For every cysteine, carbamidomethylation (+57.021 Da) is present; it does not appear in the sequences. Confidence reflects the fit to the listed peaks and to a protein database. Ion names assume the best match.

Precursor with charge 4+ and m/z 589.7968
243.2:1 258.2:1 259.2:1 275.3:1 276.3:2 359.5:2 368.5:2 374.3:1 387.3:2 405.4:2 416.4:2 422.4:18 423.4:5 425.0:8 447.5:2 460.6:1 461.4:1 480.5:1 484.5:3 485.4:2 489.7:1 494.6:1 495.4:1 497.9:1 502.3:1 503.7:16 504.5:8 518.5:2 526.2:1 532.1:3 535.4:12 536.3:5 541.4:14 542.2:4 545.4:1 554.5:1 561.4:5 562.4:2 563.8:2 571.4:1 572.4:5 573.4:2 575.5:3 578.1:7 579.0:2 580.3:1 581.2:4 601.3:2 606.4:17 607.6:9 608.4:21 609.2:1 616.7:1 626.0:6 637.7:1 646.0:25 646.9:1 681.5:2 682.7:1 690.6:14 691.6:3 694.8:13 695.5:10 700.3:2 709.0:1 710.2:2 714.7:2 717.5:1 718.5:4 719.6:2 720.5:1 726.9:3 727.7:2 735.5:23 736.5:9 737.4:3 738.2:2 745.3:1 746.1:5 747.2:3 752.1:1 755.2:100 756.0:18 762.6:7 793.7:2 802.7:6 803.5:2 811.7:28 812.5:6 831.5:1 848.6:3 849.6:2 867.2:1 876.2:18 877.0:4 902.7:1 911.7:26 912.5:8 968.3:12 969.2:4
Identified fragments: {"422.4": "y3", "535.4": "y4", "606.4": "y5", "735.5": "y6", "848.6": "y7", "561.4": "b10++", "690.6": "b12++", "755.2": "b13++", "811.7": "b14++", "541.4": "b14+++", "876.2": "b15++", "911.7": "b16++", "608.4": "b16+++", "968.3": "b17++", "646.0": "b17+++", "694.8": "b18+++", "503.7": "b9++ or b13+++", "423.4": "y3 13C", "536.3": "y4 13C", "607.6": "y5 13C", "736.5": "y6 13C", "849.6": "y7 13C"}
ID: HDLDGNKLLDEEEIEALFQK
Certainty: 0.99
Runners-up: n/a
Chemical formula: C103H162N26O37 | Theoretical neutral mass: 2355.1594 Da | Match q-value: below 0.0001 | Observed mass: 2355.158 Da

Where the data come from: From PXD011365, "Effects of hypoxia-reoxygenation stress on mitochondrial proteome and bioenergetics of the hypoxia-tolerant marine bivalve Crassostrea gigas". Sample origin: Magallana gigas. Sample details: material: gill mitochondria; extract: phosphoprotein-enriched mitochondrial proteins. Protease: trypsin. Tandem mass spectra were obtained by CID. Fragment masses are of low resolution, good to about 0.5 m/z.